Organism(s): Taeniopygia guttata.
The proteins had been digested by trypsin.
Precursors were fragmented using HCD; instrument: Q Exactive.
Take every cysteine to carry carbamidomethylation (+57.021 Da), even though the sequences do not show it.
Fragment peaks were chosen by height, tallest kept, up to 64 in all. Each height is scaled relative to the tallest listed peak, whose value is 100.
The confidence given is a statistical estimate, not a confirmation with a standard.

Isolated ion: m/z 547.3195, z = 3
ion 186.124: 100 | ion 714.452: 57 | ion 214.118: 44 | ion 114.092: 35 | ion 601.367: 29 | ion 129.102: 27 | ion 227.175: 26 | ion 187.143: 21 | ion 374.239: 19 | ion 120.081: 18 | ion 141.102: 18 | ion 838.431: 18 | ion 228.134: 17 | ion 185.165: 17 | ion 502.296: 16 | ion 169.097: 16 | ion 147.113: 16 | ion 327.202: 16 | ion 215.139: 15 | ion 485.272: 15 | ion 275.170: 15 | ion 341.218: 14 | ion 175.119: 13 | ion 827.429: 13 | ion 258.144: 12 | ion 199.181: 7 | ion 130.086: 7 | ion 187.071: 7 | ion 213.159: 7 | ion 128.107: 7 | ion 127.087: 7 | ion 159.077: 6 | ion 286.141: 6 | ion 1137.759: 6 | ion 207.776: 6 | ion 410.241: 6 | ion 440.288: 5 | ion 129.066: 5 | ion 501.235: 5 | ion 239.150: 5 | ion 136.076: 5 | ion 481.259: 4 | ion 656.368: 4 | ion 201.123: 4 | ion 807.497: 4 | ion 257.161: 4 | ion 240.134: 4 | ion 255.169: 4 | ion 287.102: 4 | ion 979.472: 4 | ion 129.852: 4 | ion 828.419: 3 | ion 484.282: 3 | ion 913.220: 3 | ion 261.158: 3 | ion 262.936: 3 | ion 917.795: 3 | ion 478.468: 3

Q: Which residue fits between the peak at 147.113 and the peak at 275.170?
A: It works out to 128.057, which fits glutamine (Q) (residue mass 128.059).

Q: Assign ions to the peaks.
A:
y1-H2O 129.102
y1-NH3 130.086
y1 147.113
int VI-CO 185.165
a2 186.124
int IT-CO 187.143
int VI 213.159
b2 214.118
int IT 215.139
int VQ 228.134
y2-H2O 257.161
y2-NH3 258.144
y2 275.170
b3 327.202
int LVQ 341.218
y3 374.239
b4-H2O 410.241
int VLVQ 440.288
y9-NH3 2+ 484.282
y4-NH3 485.272
y4 502.296
y5 601.367
b6 656.368
y6 714.452
b8 827.429

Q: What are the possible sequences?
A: NVITLDNGVLVQVQK, 99%

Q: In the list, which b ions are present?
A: b2, b3, b6 and b8.

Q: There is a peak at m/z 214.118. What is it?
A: The signal at m/z 214.118 is annotated b2: the first 2 residues (NV), charge 1+.

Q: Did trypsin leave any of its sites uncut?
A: No, none.

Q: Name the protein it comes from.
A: Fatty acid binding protein 4 (LOC100223994, H0ZN48), residues 83 to 97.